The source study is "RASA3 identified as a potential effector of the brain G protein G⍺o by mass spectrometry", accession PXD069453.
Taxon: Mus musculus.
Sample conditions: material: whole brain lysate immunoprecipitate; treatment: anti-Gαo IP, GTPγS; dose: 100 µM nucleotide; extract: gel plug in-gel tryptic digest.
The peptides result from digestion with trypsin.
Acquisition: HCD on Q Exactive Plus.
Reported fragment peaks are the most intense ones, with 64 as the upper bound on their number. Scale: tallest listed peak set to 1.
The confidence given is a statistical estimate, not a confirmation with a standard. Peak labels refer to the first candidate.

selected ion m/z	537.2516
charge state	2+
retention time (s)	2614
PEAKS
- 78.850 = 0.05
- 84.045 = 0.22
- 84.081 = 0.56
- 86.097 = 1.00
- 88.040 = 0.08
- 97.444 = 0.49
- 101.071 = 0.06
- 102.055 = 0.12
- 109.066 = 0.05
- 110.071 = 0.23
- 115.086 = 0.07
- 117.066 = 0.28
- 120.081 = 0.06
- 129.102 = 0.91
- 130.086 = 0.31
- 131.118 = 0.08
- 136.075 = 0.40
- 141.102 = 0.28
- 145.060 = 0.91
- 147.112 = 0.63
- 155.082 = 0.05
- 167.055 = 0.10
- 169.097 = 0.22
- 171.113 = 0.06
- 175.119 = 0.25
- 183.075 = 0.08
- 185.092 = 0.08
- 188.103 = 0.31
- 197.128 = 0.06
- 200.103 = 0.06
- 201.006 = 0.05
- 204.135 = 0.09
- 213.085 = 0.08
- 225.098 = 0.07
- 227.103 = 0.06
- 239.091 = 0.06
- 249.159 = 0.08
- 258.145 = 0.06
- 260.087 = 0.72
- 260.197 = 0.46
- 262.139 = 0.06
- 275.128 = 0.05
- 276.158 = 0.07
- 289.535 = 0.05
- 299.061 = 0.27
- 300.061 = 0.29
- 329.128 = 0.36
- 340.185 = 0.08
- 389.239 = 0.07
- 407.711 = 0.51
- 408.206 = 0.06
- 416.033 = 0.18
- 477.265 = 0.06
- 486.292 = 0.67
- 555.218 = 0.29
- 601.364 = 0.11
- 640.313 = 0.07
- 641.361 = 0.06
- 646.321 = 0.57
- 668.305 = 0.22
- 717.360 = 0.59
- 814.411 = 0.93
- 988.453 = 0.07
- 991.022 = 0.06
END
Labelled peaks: E-H2O immonium = 84.045 | K-NH3 immonium = 84.081 | L/I immonium = 86.097 | D immonium = 88.040 | E immonium = 102.055 | a2 = 117.066 | y1-H2O = 129.102 | y1-NH3 = 130.086 | int PA-CO = 141.102 | b2 = 145.060 | y1 = 147.112 | int PA = 169.097 | int DP-CO = 185.092 | int DP = 213.085 | int PE = 227.103 | b3 = 260.087 | y2 = 260.197 | int PAC(cam) = 329.128 | int PEI = 340.185 | y3 = 389.239 | y7(2+) = 407.711 | y4 = 486.292 | int PAC(cam)PE = 555.218 | y5 = 646.321 | int PAC(cam)PEI = 668.305 | y6 = 717.360 | y7 = 814.411
Match: SGDPAC(cam)PEIK
Estimated confidence: high, 99%
Modified residues: carbamidomethylation on C6; Monoisotopic mass: 1072.4859 Da; Bonds covered: 8 of 9; From protein: Rap1 GTPase-activating protein 1 (Rap1gap, A2ALS5); Protein positions: 639-648; Species: Mus musculus